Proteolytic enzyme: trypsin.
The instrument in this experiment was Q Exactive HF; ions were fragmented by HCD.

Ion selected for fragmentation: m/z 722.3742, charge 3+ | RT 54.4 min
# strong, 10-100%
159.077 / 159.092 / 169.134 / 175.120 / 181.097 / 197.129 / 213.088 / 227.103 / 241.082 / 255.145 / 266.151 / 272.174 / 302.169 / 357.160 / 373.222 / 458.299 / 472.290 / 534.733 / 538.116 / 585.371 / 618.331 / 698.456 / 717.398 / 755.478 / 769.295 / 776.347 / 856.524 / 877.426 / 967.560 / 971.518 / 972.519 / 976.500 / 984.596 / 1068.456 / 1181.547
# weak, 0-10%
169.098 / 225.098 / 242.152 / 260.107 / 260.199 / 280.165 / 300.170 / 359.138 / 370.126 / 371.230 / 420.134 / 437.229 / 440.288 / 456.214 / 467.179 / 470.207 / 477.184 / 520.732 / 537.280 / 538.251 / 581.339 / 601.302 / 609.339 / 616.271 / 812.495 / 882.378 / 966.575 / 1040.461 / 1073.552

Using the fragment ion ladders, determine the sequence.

With m/z 722.3742 and charge 3+, the precursor has a neutral mass of 2164.101 Da.

y series read C-terminus first; origin at water plus a proton (19.018):
y1 175.120: +156.102 = R
y2 272.174: +97.054 = P
y3 373.222: +101.048 = T
y4 472.290: +99.068 = V
y5 585.371: +113.081 = L/I
y6 698.456: +113.085 = L/I
y7 755.478: +57.022 = G
y8 856.524: +101.046 = T
y9 984.596: +128.072 = Q
The gap from the last y ion to the whole peptide (MH+) is 1180.51, which corresponds to a gap, not read here

b series, read from the N-terminus, starting from a proton (1.007):
b2 300.170: +299.163 = a gap that may be L/I + W (this step gives no order)
b3 437.229: +137.059 = H
b ion 776.347: +339.118 = a gap, not read here
b ion 1068.456: +292.109 = a gap that may be E + Y (this step gives no order)
b ion 1181.547: +113.091 = L/I

Partial sequence: [299.163]H[339.118][292.109]LQTGLLVTPR. I and L are not distinguished.

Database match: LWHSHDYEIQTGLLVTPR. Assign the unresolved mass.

LW weighs 299.163, for the gap of 299.163.
SHD weighs 339.118, for the gap of 339.118.
YE weighs 292.106, for the gap of 292.109.
Total: 2164.107 Da calculated, 2164.101 Da from the precursor.

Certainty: 0.99
What each peak is:
mz,ion
159.077,int(TG)
159.092,imm(W)
175.120,y1
225.098,int(HS)
242.152,int(IQ)
255.145,y2-NH3
272.174,y2
300.170,b2
373.222,y3
437.229,b3
470.207,b7++
472.290,y4
477.184,int(HSHD)
534.733,b8++
585.371,y5
698.456,y6
755.478,y7
776.347,b6
856.524,y8
966.575,y9-H2O
967.560,y9-NH3
984.596,y9
1040.461,a8
1068.456,b8
1181.547,b9